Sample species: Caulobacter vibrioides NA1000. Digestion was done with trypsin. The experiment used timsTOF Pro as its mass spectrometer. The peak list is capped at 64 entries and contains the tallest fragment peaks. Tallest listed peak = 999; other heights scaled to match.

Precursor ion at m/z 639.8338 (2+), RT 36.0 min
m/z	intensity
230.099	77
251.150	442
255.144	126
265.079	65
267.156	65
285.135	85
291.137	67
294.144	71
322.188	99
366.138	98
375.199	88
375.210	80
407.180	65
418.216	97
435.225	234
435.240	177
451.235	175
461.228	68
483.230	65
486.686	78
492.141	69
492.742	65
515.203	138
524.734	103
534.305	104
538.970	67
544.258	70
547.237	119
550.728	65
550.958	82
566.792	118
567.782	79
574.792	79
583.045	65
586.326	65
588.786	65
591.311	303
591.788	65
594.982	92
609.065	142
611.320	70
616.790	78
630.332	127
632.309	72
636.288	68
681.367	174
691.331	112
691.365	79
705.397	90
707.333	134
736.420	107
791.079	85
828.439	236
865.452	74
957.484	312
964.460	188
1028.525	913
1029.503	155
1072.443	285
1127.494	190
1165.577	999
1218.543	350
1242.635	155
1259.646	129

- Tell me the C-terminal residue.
  R, that is, arginine.

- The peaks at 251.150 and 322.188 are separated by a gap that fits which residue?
  The match is alanine (A): gap 71.038, residue mass 71.037.

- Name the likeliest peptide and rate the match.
  LHAEFFVYPR (0.99)

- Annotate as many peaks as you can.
  251.150 b(2); 255.144 y(2)-NH3; 322.188 b(3); 435.240 y(3); 451.235 b(4); 534.305 y(4); 681.367 y(5); 828.439 y(6); 957.484 y(7); 1028.525 y(8); 1165.577 y(9)

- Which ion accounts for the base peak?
  m/z 1165.577 = y(9); the last 9 residues (HAEFFVYPR), charge 1+.

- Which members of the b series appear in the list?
  b2, b3 and b4.

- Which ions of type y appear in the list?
  y3, y4, y5, y6, y7, y8 and y9.